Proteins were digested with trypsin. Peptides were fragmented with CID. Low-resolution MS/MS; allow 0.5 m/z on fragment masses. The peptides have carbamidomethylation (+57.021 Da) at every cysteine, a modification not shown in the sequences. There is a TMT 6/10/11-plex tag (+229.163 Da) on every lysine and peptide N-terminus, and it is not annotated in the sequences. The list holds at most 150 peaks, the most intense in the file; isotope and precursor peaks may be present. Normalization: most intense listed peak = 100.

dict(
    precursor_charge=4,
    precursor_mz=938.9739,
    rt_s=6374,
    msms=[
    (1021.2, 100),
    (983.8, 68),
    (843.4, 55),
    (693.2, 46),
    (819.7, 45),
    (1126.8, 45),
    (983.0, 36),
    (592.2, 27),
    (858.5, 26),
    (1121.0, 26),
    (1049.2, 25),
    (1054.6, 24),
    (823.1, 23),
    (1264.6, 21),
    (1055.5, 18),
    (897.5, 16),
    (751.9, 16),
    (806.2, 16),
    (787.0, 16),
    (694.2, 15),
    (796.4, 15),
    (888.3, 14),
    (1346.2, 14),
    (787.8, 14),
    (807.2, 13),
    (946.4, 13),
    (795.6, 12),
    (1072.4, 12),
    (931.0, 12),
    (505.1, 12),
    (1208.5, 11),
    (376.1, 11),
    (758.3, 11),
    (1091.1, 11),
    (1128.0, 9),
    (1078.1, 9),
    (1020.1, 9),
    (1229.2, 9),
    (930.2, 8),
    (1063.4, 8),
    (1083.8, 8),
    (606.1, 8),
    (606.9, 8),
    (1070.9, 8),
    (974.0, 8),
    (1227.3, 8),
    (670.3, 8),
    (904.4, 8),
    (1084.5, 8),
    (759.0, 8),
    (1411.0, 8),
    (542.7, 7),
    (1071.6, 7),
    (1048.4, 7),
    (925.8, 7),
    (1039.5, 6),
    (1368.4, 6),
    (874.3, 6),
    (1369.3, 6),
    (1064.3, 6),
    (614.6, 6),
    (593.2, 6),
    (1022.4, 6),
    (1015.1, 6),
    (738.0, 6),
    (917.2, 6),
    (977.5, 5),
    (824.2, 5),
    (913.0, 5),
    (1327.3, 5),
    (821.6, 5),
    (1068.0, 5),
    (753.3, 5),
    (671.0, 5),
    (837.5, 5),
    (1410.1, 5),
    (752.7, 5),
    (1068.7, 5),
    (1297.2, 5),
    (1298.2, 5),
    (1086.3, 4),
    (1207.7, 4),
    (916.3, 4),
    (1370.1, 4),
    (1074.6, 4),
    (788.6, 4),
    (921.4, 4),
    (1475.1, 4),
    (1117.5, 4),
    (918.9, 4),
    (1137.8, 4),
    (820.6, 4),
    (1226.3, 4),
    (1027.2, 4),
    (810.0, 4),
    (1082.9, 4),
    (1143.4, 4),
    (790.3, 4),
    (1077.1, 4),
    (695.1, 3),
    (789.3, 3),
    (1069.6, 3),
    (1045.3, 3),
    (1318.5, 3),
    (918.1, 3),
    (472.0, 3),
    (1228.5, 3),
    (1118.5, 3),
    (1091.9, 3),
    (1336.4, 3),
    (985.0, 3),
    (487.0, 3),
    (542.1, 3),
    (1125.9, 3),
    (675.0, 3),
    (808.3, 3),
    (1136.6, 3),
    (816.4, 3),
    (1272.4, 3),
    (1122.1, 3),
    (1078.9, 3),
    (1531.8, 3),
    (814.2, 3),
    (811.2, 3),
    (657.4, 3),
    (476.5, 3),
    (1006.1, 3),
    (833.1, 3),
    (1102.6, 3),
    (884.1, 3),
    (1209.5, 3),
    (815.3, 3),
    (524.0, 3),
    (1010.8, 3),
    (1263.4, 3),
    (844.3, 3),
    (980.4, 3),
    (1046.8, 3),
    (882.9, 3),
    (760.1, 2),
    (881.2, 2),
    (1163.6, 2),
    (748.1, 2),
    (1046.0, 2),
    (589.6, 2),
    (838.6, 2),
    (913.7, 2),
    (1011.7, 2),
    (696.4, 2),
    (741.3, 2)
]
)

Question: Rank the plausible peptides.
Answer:
1) DQCLSHLQQYAAAYQQHLAAYEQLTSEK	99%

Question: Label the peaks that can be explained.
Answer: y1 (376.1); y2 (505.1); y3 (592.2); y3 13C (593.2); b8++ (606.1); b9++ (670.3); y4 (693.2); y4 13C (694.2); b10++ (751.9); b18+++ (795.6); y5 (806.2); b19+++ (819.7); b12++ (823.1); b5 (833.1); b20+++ (843.4); b13++ (858.5); b21+++ (897.5); b14-H2O++ (931.0); b23+++ (983.0); b24+++ (1021.2); y7 (1063.4); y7 13C (1064.3); b27+++ (1126.8); y8-H2O (1208.5)

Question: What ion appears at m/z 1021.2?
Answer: m/z 1021.2 = b24+++; the first 24 residues (DQCLSHLQQYAAAYQQHLAAYEQL), charge 3+.

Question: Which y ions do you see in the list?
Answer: y1, y2, y3, y4, y5 and y7.